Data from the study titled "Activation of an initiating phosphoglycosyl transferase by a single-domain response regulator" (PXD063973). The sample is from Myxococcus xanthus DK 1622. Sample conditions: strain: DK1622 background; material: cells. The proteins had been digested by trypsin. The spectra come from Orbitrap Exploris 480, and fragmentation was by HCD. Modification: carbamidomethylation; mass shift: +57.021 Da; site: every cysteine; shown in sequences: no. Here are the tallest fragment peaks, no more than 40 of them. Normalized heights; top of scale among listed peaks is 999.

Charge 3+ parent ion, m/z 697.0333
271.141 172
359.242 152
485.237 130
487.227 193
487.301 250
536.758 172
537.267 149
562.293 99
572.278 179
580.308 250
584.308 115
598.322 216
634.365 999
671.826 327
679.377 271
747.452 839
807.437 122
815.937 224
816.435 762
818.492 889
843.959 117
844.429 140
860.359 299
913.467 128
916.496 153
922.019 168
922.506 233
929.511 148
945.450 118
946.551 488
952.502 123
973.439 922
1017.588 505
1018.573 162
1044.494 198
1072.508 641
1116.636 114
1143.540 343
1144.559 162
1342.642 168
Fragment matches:
y5: 634.365
b9: 973.439
y7: 818.492
y6: 747.452
b10: 1072.508
y9: 1017.588
y8: 946.551
b11: 1143.540
b13^2: 671.826
b8: 860.359
y4: 487.301
b9^2: 487.227
b11^2: 572.278
b10^2: 536.758
internal-AQA: 271.141
y17^2: 922.019
b13: 1342.642
y3: 359.242
y8-NH3: 929.511
b17-H2O^2: 913.467
a9: 945.450
y15^2: 843.959
y10: 1116.636
Candidate: DMGVDRDALVAQALFQLAR (very high, 99%)
Elemental formula: C90H149N27O28S | Calculated mass: 2088.0786 Da | Bonds covered: 11 of 18 | Protein: FHA domain protein (MXAN_2257, Q1DA45) | Location: 24-42